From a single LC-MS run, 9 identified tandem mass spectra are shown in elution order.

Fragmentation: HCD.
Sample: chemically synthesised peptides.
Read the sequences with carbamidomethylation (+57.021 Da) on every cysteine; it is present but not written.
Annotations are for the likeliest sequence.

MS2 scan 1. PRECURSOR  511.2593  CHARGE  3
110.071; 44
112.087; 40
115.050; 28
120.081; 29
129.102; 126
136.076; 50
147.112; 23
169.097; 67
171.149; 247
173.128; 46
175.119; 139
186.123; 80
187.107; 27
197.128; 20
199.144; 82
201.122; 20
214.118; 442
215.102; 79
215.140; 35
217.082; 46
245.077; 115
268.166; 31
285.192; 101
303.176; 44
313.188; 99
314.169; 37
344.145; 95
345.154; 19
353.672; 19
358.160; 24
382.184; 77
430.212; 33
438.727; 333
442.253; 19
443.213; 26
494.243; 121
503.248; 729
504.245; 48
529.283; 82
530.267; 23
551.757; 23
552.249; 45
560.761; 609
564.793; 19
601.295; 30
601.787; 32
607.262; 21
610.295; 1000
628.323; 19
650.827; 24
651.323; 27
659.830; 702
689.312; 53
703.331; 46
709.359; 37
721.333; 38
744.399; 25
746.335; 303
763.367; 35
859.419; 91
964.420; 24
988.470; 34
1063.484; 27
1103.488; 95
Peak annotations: y1 +R at 175.119, y2 +Q at 303.176, y5(2+) +CSR at 353.672, y6 +G at 763.367, y6(2+) at 382.184, y7(2+) +L at 438.727, y8(2+) +E at 503.248, y9(2+) +D at 560.761, y10(2+) +V at 610.295, y11(2+) +V at 659.830, y12(2+) +V at 709.359, b2 +GG at 115.050, b3 +V at 214.118, b4 +V at 313.188, y3-NH3 at 442.253, y4-NH3 at 529.283, y5-NH3 at 689.312, y6-NH3 at 746.335, y7-NH3 at 859.419, y7-NH3(2+) at 430.212, y8-NH3 at 988.470, y8-H2O(2+) at 494.243, y9-NH3 at 1103.488, y9-H2O(2+) at 551.757, y9-NH3(2+) at 552.249, y10-H2O(2+) at 601.295, y10-NH3(2+) at 601.787, y11-H2O(2+) at 650.827, a3 at 186.123, a4 at 285.192, internal VV-CO at 171.149, internal VD-CO at 187.107, internal VV at 199.144, internal VD at 215.102, internal DE-CO at 217.082, internal DE at 245.077, internal VVD at 314.169, internal VDE at 344.145, internal DEL at 358.160, internal VVDE at 443.213, imm(R-NH3) at 112.087, y11-H2O(2+) isotope at 651.323
Top hit: GGVVVDELGCSRQR (0.99)
Precursor mass error: -0.8 ppm
Bonds covered: 10 of 13
Neutral mass: 1530.756 Da
Order not shown by the fragments: C10-R12

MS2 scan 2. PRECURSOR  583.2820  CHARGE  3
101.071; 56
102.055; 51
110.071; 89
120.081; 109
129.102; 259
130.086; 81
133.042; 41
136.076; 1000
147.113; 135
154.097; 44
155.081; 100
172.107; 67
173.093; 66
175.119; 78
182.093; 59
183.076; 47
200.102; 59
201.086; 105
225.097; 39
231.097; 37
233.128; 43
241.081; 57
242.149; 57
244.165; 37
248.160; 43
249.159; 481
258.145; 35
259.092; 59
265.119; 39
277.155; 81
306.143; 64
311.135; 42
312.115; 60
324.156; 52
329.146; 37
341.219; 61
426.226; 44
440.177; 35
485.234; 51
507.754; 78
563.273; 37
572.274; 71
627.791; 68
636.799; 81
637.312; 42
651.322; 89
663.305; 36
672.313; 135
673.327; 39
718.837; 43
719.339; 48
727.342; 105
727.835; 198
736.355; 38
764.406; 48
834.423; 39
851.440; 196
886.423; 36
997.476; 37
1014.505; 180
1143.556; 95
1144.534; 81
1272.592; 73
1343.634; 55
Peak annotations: y1 +K at 147.113, y2 +T at 248.160, y5 +RSC at 651.322, y6 +I at 764.406, y7 +S at 851.440, y7(2+) at 426.226, y8 +Y at 1014.505, y8(2+) at 507.754, y9 +E at 1143.556, y9(2+) at 572.274, y10 +E at 1272.592, y10(2+) at 636.799, y11 +A at 1343.634, y11(2+) at 672.313, y12(2+) +Q at 736.355, b2 +YL at 277.155, y1-H2O at 129.102, y1-NH3 at 130.086, y7-NH3 at 834.423, y8-NH3 at 997.476, y9-H2O(2+) at 563.273, y10-H2O(2+) at 627.791, y11-H2O(2+) at 663.305, y12-H2O(2+) at 727.342, y12-NH3(2+) at 727.835, a2 at 249.159, internal QA-CO at 172.107, internal AE-CO at 173.093, internal AE-H2O at 183.076, internal QA at 200.102, internal AE at 201.086, internal EE-CO at 231.097, internal EE-H2O at 241.081, internal LQ at 242.149, internal EE at 259.092, internal QAE-H2O at 311.135, internal QAE at 329.146, imm(Q) at 101.071, imm(E) at 102.055, imm(C(cam)) at 133.042, imm(Y) at 136.076
Top hit: YLQAEEYSIRSCTK (0.99)
Precursor mass error: -0.3 ppm
Bonds covered: 10 of 13
Neutral mass: 1746.824 Da
Order not shown by the fragments: Y1-L2, R10-C12

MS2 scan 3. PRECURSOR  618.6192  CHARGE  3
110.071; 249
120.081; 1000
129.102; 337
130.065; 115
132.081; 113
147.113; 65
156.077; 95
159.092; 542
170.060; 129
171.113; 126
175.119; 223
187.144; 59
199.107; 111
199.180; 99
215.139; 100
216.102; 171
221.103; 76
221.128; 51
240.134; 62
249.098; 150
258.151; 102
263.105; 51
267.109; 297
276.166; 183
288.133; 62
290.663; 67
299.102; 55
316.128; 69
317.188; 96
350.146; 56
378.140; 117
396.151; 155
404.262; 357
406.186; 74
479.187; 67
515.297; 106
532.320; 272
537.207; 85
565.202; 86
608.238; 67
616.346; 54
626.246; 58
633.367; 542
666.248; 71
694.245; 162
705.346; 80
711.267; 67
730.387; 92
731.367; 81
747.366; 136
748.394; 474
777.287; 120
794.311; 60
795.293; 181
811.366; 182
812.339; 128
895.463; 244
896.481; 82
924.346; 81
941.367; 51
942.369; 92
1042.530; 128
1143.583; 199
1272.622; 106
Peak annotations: y1 +R at 175.119, y2 +T at 276.166, y3 +K at 404.262, y4 +Q at 532.320, y5 +T at 633.367, y5(2+) at 317.188, y6 +D at 748.394, y7 +F at 895.463, y8 +F at 1042.530, y9 +T at 1143.583, y10 +E at 1272.622, y11(2+) +H at 705.346, b2 +WE at 316.128, b5 +EHE at 711.267, y4-NH3 at 515.297, y4-NH3(2+) at 258.151, y5-NH3 at 616.346, y6-H2O at 730.387, y6-NH3 at 731.367, b6-H2O at 794.311, a2 at 288.133, internal EH-H2O at 249.098, internal FD at 263.105, internal EH at 267.109, internal EEH-H2O at 378.140, internal EEH at 396.151, imm(H) at 110.071, imm(F) at 120.081, imm(W) at 159.092
Top hit: WEEHETFFDTQKTR (0.99)
Precursor mass error: -1.2 ppm
Bonds covered: 12 of 13
Neutral mass: 1852.836 Da
Order not shown by the fragments: W1-E2

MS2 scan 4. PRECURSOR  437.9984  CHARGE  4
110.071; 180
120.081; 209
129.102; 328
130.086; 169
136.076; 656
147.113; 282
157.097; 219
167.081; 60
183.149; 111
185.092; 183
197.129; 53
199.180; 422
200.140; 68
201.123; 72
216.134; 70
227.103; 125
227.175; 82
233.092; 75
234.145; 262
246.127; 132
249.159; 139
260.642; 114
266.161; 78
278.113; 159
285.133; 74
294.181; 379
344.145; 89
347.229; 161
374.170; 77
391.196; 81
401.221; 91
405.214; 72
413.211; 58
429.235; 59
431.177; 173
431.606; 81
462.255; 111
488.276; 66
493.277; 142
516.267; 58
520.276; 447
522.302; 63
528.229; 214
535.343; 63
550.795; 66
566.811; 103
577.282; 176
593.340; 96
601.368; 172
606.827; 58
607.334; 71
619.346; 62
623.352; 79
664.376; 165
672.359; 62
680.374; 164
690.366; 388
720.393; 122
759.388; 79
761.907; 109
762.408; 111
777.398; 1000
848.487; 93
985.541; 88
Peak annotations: y1 +K at 147.113, y2 +F at 294.181, y4 +PE at 520.276, y4(2+) at 260.642, y5 +V at 619.346, y6 +T at 720.393, y7 +K at 848.487, y8 +H at 985.541, y8(2+) at 493.277, y9(2+) +F at 566.811, y10(2+) +L at 623.352, y11(2+) +N at 680.374, y12(2+) +Y at 761.907, b2 +II at 227.175, y1-H2O at 129.102, y1-NH3 at 130.086, y3-H2O at 405.214, a2 at 199.180, internal PEF at 374.170, internal IYN at 391.196, imm(H) at 110.071, imm(F) at 120.081, imm(Y) at 136.076, y12(2+) isotope at 762.408
Top hit: IIYNLFHKTVPEFK (0.99)
Precursor mass error: -0.9 ppm
Bonds covered: 11 of 13
Neutral mass: 1747.964 Da
Order not shown by the fragments: P11-E12

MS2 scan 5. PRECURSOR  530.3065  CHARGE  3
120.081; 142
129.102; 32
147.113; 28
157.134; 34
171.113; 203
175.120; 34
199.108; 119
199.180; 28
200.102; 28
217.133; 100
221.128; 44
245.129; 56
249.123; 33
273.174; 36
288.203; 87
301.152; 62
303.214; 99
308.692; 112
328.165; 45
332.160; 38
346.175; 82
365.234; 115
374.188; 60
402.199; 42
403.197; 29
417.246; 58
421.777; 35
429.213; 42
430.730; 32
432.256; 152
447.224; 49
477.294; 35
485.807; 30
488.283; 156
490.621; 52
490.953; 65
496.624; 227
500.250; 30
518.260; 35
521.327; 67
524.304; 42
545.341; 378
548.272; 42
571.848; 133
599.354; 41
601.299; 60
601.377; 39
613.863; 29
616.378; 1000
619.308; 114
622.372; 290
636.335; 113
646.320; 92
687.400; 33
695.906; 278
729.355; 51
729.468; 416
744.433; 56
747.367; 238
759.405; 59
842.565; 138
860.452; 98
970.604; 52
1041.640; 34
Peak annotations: y1 +K at 147.113, y2 +R at 303.214, y3 +E at 432.256, y4 +L at 545.341, y4(2+) at 273.174, y5 +A at 616.378, y5(2+) at 308.692, y6 +L at 729.468, y6(2+) at 365.234, y7(2+) +L at 421.777, y8 +Q at 970.604, y8(2+) at 485.807, y9 +A at 1041.640, y9(2+) at 521.327, y10(2+) +T at 571.848, y11(2+) +T at 622.372, y12(2+) +F at 695.906, y13(2+) +P at 744.433, y13(3+) at 496.624, b2 +TP at 199.108, b3 +F at 346.175, b4 +T at 447.224, b5 +T at 548.272, b6 +A at 619.308, b7 +Q at 747.367, b8 +L at 860.452, y1-H2O at 129.102, y5-NH3 at 599.354, y8-NH3(2+) at 477.294, y11-NH3(2+) at 613.863, b3-H2O at 328.165, b4-H2O at 429.213, b6-H2O at 601.299, b7-H2O at 729.355, a2 at 171.113, precursor-H2O(3+) at 524.304, internal AQ at 200.102, internal PF-CO at 217.133, internal FT-CO at 221.128, internal PF at 245.129, internal FT at 249.123, internal TAQ at 301.152, internal TTAQ at 402.199, internal PFTTA at 518.260, internal PFTTAQ at 646.320, imm(F) at 120.081
Top hit: TPFTTAQLLALERK (0.99)
Precursor mass error: -0.5 ppm
Bonds covered: 13 of 13
Neutral mass: 1587.898 Da
Order not shown by the fragments: none

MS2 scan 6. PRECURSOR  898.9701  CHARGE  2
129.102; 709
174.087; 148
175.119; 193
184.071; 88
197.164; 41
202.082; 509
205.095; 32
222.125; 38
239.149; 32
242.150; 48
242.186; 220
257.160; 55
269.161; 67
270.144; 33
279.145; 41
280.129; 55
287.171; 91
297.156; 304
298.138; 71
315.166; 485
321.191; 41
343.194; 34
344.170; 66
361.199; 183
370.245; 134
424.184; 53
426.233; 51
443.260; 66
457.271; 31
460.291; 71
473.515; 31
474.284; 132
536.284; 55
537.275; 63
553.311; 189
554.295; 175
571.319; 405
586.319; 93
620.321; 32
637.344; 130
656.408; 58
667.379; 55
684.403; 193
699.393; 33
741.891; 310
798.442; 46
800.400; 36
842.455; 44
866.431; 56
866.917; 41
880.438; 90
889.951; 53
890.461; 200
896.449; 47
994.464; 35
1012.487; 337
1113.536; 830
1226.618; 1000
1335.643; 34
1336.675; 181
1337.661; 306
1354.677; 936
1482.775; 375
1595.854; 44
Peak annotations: y1 +R at 175.119, y2 +W at 361.199, y3 +L at 474.284, y4 +Y at 637.344, y7 +DPY at 1012.487, y8 +T at 1113.536, y9 +L at 1226.618, y10 +Q at 1354.677, y11 +K at 1482.775, y11(2+) at 741.891, y12 +L at 1595.854, b2 +NS at 202.082, b3 +L at 315.166, b4 +K at 443.260, b5 +Q at 571.319, b6 +L at 684.403, y2-NH3 at 344.170, y4-NH3 at 620.321, y6-NH3 at 880.438, y10-H2O at 1336.675, y10-NH3 at 1337.661, b2-H2O at 184.071, b3-H2O at 297.156, b3-NH3 at 298.138, b4-NH3 at 426.233, b5-H2O at 553.311, b5-NH3 at 554.295, b6-NH3 at 667.379, a2 at 174.087, a3 at 287.171, a6 at 656.408, precursor-NH3(2+) at 890.461, internal QL at 242.150, internal LK at 242.186, internal KQ at 257.160, internal LKQ at 370.245, internal PYY at 424.184
Top hit: NSLKQLTDPYYLWR (0.99)
Precursor mass error: -0.0 ppm
Bonds covered: 10 of 13
Neutral mass: 1795.926 Da
Order not shown by the fragments: N1-S2, D8-Y10

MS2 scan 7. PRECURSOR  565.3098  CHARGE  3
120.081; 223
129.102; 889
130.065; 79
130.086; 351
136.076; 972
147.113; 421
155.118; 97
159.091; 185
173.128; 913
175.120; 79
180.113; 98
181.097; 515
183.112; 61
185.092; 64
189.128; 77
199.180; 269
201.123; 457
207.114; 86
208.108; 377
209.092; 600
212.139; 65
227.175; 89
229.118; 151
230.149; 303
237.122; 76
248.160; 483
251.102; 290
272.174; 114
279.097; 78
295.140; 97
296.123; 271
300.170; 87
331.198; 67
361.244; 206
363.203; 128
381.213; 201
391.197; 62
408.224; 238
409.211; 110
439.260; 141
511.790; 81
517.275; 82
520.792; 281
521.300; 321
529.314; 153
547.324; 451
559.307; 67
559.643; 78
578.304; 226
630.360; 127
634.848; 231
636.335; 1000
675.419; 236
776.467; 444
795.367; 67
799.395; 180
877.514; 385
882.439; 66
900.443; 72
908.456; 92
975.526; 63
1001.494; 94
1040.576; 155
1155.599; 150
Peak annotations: y1 +K at 147.113, y2 +T at 248.160, y3 +L at 361.244, y4 +W at 547.324, y5 +K at 675.419, y6 +T at 776.467, y7 +T at 877.514, y7(2+) at 439.260, y8 +Y at 1040.576, y8(2+) at 520.792, y9 +D at 1155.599, y9(2+) at 578.304, y10(2+) +L at 634.848, y1-H2O at 129.102, y1-NH3 at 130.086, y2-H2O at 230.149, y4-H2O at 529.314, y8-H2O(2+) at 511.790, b2-H2O at 208.108, b2-NH3 at 209.092, b3-H2O at 295.140, b3-NH3 at 296.123, b4-H2O at 408.224, b4-NH3 at 409.211, b6-H2O at 636.335, b7-H2O at 799.395, b8-H2O at 900.443, b9-H2O at 1001.494, precursor-H2O(3+) at 559.307, internal SL-CO at 173.128, internal SL-H2O at 183.112, internal PS at 185.092, internal LL-CO at 199.180, internal SL at 201.123, internal LL at 227.175, internal LD at 229.118, internal DY-CO at 251.102, internal WL-CO at 272.174, internal DY at 279.097, internal WL at 300.170, internal TTK at 331.198, internal TTKW at 517.275, imm(Y) at 136.076, imm(W) at 159.091, precursor-H2O(3+) isotope at 559.643
Top hit: QPSLLDYTTKWLTK (0.99)
Precursor mass error: -0.6 ppm
Bonds covered: 10 of 13
Neutral mass: 1692.908 Da
Order not shown by the fragments: Q1-L4

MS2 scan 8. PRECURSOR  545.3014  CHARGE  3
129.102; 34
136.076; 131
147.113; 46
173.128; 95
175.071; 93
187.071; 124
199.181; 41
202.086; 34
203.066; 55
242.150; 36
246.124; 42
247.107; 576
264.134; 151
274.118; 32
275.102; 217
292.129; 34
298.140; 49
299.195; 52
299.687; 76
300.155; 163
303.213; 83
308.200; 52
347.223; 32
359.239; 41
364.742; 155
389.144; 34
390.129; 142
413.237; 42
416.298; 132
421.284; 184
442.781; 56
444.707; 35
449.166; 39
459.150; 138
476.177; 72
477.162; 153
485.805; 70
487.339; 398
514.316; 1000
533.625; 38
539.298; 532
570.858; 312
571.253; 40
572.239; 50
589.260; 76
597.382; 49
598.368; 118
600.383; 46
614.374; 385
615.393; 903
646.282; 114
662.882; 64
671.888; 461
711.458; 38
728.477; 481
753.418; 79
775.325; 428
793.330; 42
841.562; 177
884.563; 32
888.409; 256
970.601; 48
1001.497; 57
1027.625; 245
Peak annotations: y1 +K at 147.113, y2 +R at 303.213, y3 +L at 416.298, y4 +A at 487.339, y5 +Q at 615.393, y5(2+) at 308.200, y6 +L at 728.477, y6(2+) at 364.742, y7 +L at 841.562, y7(2+) at 421.284, y8 +E at 970.601, y8(2+) at 485.805, y9 +G at 1027.625, y9(2+) at 514.316, y10(2+) +I at 570.858, y11(2+) +S at 614.374, y12(2+) +D at 671.888, y13(2+) +Y at 753.418, b2 +QY at 292.129, b7 at 793.330, y1-H2O at 129.102, y5-NH3 at 598.368, y5-NH3(2+) at 299.687, y6-NH3 at 711.458, y12-H2O(2+) at 662.882, b2-H2O at 274.118, b2-NH3 at 275.102, b3-H2O at 389.144, b3-NH3 at 390.129, b4-H2O at 476.177, b4-NH3 at 477.162, b5-H2O at 589.260, b6-H2O at 646.282, b7-H2O at 775.325, b8-H2O at 888.409, b9-H2O at 1001.497, a2 at 264.134, precursor-H2O(3+) at 539.298, internal DS-CO at 175.071, internal GE at 187.071, internal DS at 203.066, internal LQ at 242.150, internal IGE at 300.155, internal IGEL at 413.237, imm(Y) at 136.076
Top hit: QYDSIGELLQALRK (0.99)
Precursor mass error: -0.7 ppm
Bonds covered: 13 of 13
Neutral mass: 1632.882 Da
Order not shown by the fragments: none

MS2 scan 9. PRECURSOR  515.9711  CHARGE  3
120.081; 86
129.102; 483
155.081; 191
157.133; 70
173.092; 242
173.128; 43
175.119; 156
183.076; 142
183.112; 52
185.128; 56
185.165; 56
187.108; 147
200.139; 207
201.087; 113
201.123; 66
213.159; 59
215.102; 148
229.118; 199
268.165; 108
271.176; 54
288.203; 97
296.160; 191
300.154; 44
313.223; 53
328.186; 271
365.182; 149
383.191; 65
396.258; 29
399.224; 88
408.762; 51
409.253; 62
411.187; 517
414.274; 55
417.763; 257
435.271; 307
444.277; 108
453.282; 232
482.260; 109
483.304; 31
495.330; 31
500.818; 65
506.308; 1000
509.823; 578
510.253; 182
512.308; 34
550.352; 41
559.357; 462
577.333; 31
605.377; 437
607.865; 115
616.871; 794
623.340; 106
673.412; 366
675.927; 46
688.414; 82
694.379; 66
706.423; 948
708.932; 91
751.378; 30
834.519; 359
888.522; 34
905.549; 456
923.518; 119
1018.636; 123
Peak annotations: y1 +R at 175.119, y2 +L at 288.203, y3 +F at 435.271, y4 +A at 506.308, y5 +V at 605.377, y6 +T at 706.423, y7 +K at 834.519, y7(2+) at 417.763, y8 +A at 905.549, y8(2+) at 453.282, y9 +L at 1018.636, y9(2+) at 509.823, y10(2+) +V at 559.357, y11(2+) +D at 616.871, y12(2+) +L at 673.412, y13(2+) +A at 708.932, b2 +EA at 201.087, y2-NH3 at 271.176, y6-H2O at 688.414, y7-H2O(2+) at 408.762, y7-NH3(2+) at 409.253, y8-NH3 at 888.522, y8-H2O(2+) at 444.277, y9-H2O(2+) at 500.818, y10-H2O(2+) at 550.352, y11-H2O(2+) at 607.865, b2-H2O at 183.076, b3-H2O at 296.160, b4-H2O at 411.187, b5-H2O at 510.253, b6-H2O at 623.340, b7-H2O at 694.379, b9-H2O at 923.518, a2 at 173.092, internal AL-CO at 157.133, internal TV-CO at 173.128, internal TV-H2O at 183.112, internal AL at 185.128, internal VL-CO at 185.165, internal DV-CO at 187.108, internal AK at 200.139, internal TV at 201.123, internal VL at 213.159, internal DV at 215.102, internal LD at 229.118, internal ALD at 300.154, internal LAK at 313.223, internal LDV at 328.186, internal ALDV at 399.224, internal LAKT at 414.274, imm(F) at 120.081
Top hit: EALDVLAKTVAFLR (0.99)
Precursor mass error: -0.7 ppm
Bonds covered: 13 of 13
Neutral mass: 1544.891 Da
Order not shown by the fragments: none